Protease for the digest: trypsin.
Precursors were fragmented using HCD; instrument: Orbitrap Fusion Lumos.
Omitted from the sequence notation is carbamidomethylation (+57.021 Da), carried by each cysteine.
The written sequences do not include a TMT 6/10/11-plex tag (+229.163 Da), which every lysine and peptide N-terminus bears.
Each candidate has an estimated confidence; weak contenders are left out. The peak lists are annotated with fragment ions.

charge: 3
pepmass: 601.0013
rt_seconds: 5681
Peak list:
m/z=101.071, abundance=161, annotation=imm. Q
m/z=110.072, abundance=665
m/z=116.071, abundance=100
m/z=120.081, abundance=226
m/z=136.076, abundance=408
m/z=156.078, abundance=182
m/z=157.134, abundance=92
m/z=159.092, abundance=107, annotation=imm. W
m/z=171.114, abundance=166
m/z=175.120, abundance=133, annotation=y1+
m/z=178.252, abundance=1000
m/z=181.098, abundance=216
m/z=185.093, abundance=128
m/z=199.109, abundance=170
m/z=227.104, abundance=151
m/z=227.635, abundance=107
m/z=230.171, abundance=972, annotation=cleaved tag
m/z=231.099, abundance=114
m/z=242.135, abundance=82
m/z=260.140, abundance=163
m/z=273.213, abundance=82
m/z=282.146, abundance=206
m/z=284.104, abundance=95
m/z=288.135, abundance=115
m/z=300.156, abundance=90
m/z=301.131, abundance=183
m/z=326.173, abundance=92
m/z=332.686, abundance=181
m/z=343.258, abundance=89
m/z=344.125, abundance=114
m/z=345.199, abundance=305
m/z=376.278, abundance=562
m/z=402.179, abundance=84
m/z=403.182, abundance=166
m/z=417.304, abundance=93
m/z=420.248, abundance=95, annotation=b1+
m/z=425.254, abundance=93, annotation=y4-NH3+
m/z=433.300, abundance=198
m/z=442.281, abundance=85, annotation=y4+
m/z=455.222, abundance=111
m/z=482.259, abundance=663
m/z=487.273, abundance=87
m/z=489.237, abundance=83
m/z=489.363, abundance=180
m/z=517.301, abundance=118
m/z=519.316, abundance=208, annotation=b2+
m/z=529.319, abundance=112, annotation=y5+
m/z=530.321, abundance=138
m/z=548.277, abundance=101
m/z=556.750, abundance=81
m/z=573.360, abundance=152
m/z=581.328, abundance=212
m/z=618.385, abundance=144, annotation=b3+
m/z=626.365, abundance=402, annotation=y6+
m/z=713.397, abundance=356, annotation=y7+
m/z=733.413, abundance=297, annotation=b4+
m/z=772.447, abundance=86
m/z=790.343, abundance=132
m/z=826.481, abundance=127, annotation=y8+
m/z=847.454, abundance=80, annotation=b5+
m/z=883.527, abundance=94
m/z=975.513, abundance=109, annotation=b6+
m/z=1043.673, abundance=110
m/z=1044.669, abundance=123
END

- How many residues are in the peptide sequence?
  Length: 14 residues.

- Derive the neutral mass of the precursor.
  Computed: 1799.982 Da. Method: (m/z − 1.00728) × 3.

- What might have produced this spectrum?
  1) W(kyn)VVDNQLSPSPLGR (0.90)